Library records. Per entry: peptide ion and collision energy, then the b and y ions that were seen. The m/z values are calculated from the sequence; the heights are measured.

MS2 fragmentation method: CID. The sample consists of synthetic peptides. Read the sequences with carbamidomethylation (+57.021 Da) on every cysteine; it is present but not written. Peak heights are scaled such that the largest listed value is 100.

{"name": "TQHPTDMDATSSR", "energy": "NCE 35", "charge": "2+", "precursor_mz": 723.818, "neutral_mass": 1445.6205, "mass": [230.114, 349.183, 367.172, 521.268, 540.735, 565.273, 593.246, 609.264, 636.295, 673.294, 680.300, 767.335, 811.340, 882.362, 926.367, 983.410, 997.404, 1080.463, 1098.452, 1185.484, 1217.521], "abundance": [2, 14, 23, 13, 6, 1, 2, 77, 4, 1, 9, 11, 2, 5, 10, 13, 2, 100, 1, 1, 9], "ion": ["b2", "y3", "b3", "y5", "y10 2+", "b5", "b11 2+", "y11 2+", "y6", "y12 2+", "b6", "y7", "b7", "y8", "b8", "y9", "b9", "y10", "b10", "b11", "y11"]}

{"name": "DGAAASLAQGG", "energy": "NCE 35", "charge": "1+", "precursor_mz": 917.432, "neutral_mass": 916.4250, "mass": [315.130, 386.167, 445.241, 473.199, 532.273, 586.283, 603.310, 657.320, 674.347, 745.384, 785.379, 802.405, 842.400], "abundance": [1, 2, 4, 1, 12, 35, 8, 73, 10, 3, 100, 3, 63], "ion": ["b4", "b5", "y5", "b6", "y6", "b7", "y7", "b8", "y8", "y9", "b9", "y10", "b10"]}

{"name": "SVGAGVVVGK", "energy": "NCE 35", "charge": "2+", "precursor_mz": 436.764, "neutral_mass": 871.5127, "mass": [187.108, 204.134, 244.129, 303.203, 315.166, 343.713, 393.248, 402.271, 471.256, 501.340, 558.361, 570.325, 629.398, 669.393, 686.420], "abundance": [24, 3, 3, 2, 6, 1, 1, 3, 2, 2, 14, 1, 3, 3, 100], "ion": ["b2", "y2", "b3", "y3", "b4", "y8 2+", "y9 2+", "y4", "b6", "y5", "y6", "b7", "y7", "b8", "y8"]}

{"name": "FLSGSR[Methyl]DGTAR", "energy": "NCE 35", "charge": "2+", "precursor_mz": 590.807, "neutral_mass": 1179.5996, "mass": [175.119, 246.156, 260.130, 261.160, 345.188, 347.204, 348.192, 388.704, 404.225, 405.213, 417.215, 460.731, 468.233, 492.245, 503.751, 517.273, 519.252, 662.362, 776.401, 777.389, 833.422, 834.410, 920.454, 935.458, 1006.495], "abundance": [6, 3, 1, 7, 2, 2, 2, 2, 91, 6, 6, 6, 3, 2, 3, 7, 14, 4, 2, 100, 2, 2, 2, 3, 21], "ion": ["y1", "y2", "y5 2+", "b2", "y6 2+", "y3", "b3", "y7 2+", "y4", "b4", "y8 2+", "y9 2+", "b9 2+", "b5", "b10 2+", "y10 2+", "y5", "b6", "y7", "b7", "y8", "b8", "y9", "b9", "b10"]}

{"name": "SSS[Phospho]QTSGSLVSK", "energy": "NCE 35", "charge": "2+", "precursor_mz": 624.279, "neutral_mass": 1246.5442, "mass": [175.071, 234.145, 295.679, 333.213, 339.195, 342.070, 389.719, 446.297, 453.748, 470.128, 533.329, 537.247, 571.176, 580.763, 590.351, 677.383, 715.229, 778.430, 802.261, 906.489, 915.346, 1014.414, 1073.487, 1101.446], "abundance": [2, 69, 4, 38, 1, 8, 2, 38, 15, 13, 24, 24, 54, 20, 79, 100, 8, 92, 4, 25, 9, 32, 17, 12], "ion": ["b2", "y2", "y6 2+", "y3", "y7 2+", "b3", "y8 2+", "y4", "y9 2+", "b4", "y5", "y10 2+", "b5", "y11 2+", "y6", "y7", "b7", "y8", "b8", "y9", "b9", "b10", "y10", "b11"]}

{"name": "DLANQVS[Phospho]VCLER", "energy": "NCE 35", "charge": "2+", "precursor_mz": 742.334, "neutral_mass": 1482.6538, "mass": [229.118, 300.155, 304.162, 414.198, 417.246, 422.175, 471.709, 535.739, 542.257, 577.276, 592.760, 628.279, 641.325, 676.345, 684.821, 808.324, 843.343, 907.392, 942.411, 1067.423, 1070.470, 1180.507, 1184.513, 1255.550, 1309.549], "abundance": [4, 5, 9, 10, 13, 2, 4, 5, 23, 78, 40, 37, 37, 39, 100, 3, 92, 12, 40, 4, 2, 2, 14, 3, 9], "ion": ["b2", "b3", "y2", "b4", "y3", "y6 2+", "y7 2+", "y8 2+", "b5", "y4", "y9 2+", "y10 2+", "b6", "y5", "y11 2+", "b7", "y6", "b8", "y7", "b9", "y8", "b10", "y9", "y10", "b11"]}

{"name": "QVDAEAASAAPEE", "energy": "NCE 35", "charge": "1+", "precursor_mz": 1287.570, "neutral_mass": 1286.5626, "mass": [374.156, 445.193, 603.262, 614.278, 674.299, 685.315, 745.336, 772.347, 843.384, 914.421, 1140.517], "abundance": [1, 1, 1, 2, 3, 7, 3, 7, 23, 100, 5], "ion": ["y3", "y4", "y6", "b6", "y7", "b7", "y8", "b8", "b9", "b10", "b12"]}

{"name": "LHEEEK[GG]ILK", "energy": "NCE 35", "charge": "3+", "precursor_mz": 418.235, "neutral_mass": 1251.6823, "mass": [147.113, 251.150, 260.197, 308.213, 319.643, 372.734, 373.281, 380.193, 440.712, 497.254, 501.777, 509.235, 553.796, 570.306, 615.419, 638.278, 744.461, 880.416, 993.500], "abundance": [14, 11, 24, 5, 3, 3, 32, 69, 19, 32, 7, 8, 42, 100, 6, 10, 2, 3, 2], "ion": ["y1", "b2", "y2", "y4 2+", "b5 2+", "y5 2+", "y3", "b3", "b6 2+", "b7 2+", "y7 2+", "b4", "b8 2+", "y8 2+", "y4", "b5", "y5", "b6", "b7"]}

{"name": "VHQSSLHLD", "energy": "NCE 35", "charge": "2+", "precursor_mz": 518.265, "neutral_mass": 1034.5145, "mass": [226.616, 237.135, 247.129, 249.140, 292.656, 326.674, 365.193, 384.188, 395.204, 400.201, 452.225, 468.730, 497.272, 539.257, 584.304, 652.341, 671.336, 789.400, 799.394], "abundance": [2, 62, 11, 2, 1, 3, 20, 9, 82, 4, 100, 41, 12, 2, 6, 17, 33, 21, 67], "ion": ["b4 2+", "b2", "y2", "y4 2+", "y5 2+", "b6 2+", "b3", "y3", "b7 2+", "y7 2+", "b4", "y8 2+", "y4", "b5", "y5", "b6", "y6", "b7", "y7"]}

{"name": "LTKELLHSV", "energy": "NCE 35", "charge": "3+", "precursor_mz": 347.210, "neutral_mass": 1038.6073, "mass": [118.086, 205.118, 215.139, 228.134, 236.642, 284.676, 293.184, 342.177, 413.245, 418.255, 455.261, 461.771, 463.769, 472.277, 568.345, 697.388, 698.445], "abundance": [2, 4, 3, 1, 2, 1, 2, 2, 15, 4, 12, 12, 100, 2, 1, 2, 1], "ion": ["y1", "y2", "b2", "y4 2+", "b4 2+", "y5 2+", "b5 2+", "y3", "y7 2+", "b7 2+", "y4", "b8 2+", "y8 2+", "b4", "y5", "y6", "b6"]}

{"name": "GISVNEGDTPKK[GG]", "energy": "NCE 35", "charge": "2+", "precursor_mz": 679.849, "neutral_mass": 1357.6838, "mass": [258.145, 261.156, 357.213, 389.251, 471.256, 486.303, 501.746, 549.775, 551.280, 587.351, 594.796, 600.299, 651.338, 657.320, 702.378, 759.400, 772.347, 873.395, 888.442, 970.448, 1002.485, 1098.543, 1101.553, 1188.585], "abundance": [8, 19, 5, 12, 4, 100, 17, 7, 26, 63, 87, 11, 38, 23, 17, 76, 21, 36, 37, 3, 75, 17, 9, 13], "ion": ["b3", "y1", "b4", "y2", "b5", "y3", "y8 2+", "b11 2+", "y9 2+", "y4", "y10 2+", "b6", "y11 2+", "b7", "y5", "y6", "b8", "b9", "y7", "b10", "y8", "b11", "y9", "y10"]}